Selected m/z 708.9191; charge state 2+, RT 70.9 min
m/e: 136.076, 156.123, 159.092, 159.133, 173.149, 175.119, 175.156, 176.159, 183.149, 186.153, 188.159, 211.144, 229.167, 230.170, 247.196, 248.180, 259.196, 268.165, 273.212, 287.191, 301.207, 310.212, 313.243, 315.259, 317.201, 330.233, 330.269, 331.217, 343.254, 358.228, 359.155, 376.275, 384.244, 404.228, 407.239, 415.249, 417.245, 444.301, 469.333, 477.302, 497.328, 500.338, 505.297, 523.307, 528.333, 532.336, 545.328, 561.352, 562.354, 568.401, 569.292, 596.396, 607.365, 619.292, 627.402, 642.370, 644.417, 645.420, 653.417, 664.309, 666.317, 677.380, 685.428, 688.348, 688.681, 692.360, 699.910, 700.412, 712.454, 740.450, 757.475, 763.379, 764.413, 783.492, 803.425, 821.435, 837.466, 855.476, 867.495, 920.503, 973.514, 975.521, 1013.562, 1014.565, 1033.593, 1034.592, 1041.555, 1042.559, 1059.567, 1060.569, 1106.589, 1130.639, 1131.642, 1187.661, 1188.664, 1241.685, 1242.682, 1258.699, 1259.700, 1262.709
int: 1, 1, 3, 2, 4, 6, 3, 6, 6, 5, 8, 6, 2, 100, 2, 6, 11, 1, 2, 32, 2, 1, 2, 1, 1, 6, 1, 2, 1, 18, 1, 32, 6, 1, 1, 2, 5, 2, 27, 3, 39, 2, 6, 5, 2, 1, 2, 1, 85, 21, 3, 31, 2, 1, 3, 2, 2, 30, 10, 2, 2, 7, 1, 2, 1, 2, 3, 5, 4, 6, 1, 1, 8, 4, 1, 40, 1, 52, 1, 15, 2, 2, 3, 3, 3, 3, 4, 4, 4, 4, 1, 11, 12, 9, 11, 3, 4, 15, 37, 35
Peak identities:
376.275 y1 +K[+229.1629]
562.354 y2 +W
677.380 y3 +D
764.413 y4 +S
821.435 y5 +G
920.503 y6 +V
1033.593 y7 +L
1130.639 y8 +P
287.191 b1 +[+229.1629]-G
384.244 b2 +P
497.328 b3 +L
596.396 b4 +V
653.417 b5 +G
740.450 b6 +S
855.476 b7 +D
1041.555 b8 +W
545.328 y2-NH3
803.425 y5-H2O
837.466 b7-H2O
259.196 a1
469.333 a3
568.401 a4
712.454 a6
1013.562 a8
699.910 precursor-H2O++
183.149 internal PL-CO
211.144 internal PL
310.212 internal PLV
359.155 internal VGSD
569.292 internal PLVGSD
159.092 W immonium
230.170 whole tag
700.412 precursor-H2O++ iso1
1014.565 a8 iso1
1034.592 y7 iso1
1042.559 b8 iso1
1131.642 y8 iso1
Proposed peptide: [+229.1629]-GPLVGSDWK[+229.1629]
Estimated confidence: fairly confident
Mods: a TMT 6/10/11-plex tag on the N-terminus and a TMT 6/10/11-plex tag on K9
Formula: C60[13C]8H107N13[15N]2O17
Theoretical neutral mass: 1415.8178 Da
Error: +4.1 ppm
Matched intensity: 67%
Bonds covered: 8 of 8
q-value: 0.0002
Source protein: Vibrator, isoform B (vib, A0A0B4KGG5)
Organism: Drosophila melanogaster
Observed mass: 1415.824 Da

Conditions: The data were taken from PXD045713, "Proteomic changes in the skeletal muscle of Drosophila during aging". Sample: Drosophila melanogaster. The sample: run type: fraction series; strain: w1118; material: thorax (skeletal muscle), male; mixed conditions: age 1 week and 8 weeks; fraction: 1. The proteins were cleaved with trypsin. Spectra were recorded on Orbitrap Fusion using HCD fragmentation.